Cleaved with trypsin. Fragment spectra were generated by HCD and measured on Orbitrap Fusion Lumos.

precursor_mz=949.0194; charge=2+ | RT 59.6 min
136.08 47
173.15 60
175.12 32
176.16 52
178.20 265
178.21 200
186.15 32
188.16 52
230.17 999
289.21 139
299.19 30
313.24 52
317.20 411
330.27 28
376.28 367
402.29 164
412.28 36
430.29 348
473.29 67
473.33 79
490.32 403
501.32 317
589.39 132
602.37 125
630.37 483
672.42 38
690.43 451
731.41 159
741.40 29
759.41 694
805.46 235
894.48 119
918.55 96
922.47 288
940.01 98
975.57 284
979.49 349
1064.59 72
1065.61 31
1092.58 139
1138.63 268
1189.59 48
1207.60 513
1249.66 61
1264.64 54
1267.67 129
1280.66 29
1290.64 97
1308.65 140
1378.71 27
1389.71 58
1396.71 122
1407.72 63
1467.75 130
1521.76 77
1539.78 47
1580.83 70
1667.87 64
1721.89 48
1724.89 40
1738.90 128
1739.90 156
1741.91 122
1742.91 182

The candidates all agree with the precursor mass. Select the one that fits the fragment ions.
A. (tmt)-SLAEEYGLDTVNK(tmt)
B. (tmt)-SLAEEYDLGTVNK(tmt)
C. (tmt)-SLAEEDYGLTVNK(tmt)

Option A: (tmt)-SLAEEYGLDTVNK(tmt).

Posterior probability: 0.99
Fragment assignments:
y1 +K(tmt)	376.28
y2 +N	490.32
y3 +V	589.39
y4 +T	690.43
y5 +D	805.46
y6 +L	918.55
y7 +G	975.57
y8 +Y	1138.63
y9 +E	1267.67
y10 +E	1396.71
y11 +A	1467.75
y12 +L	1580.83
b1 +(tmt)-S	317.20
b2 +L	430.29
b3 +A	501.32
b4 +E	630.37
b5 +E	759.41
b6 +Y	922.47
b7 +G	979.49
b8 +L	1092.58
b9 +D	1207.60
b10 +T	1308.65
b11 +V	1407.72
b12 +N	1521.76
y2-17	473.29
y4-18	672.42
y9-18	1249.66
y10-18	1378.71
b2-18	412.28
b5-18	741.40
b9-18	1189.59
b10-18	1290.64
b11-18	1389.71
a1	289.21
a2	402.29
a3	473.33
a4	602.37
a5	731.41
a6	894.48
a10	1280.66
parent-18(2+)	940.01
immonium Y	136.08
cleaved tag	230.17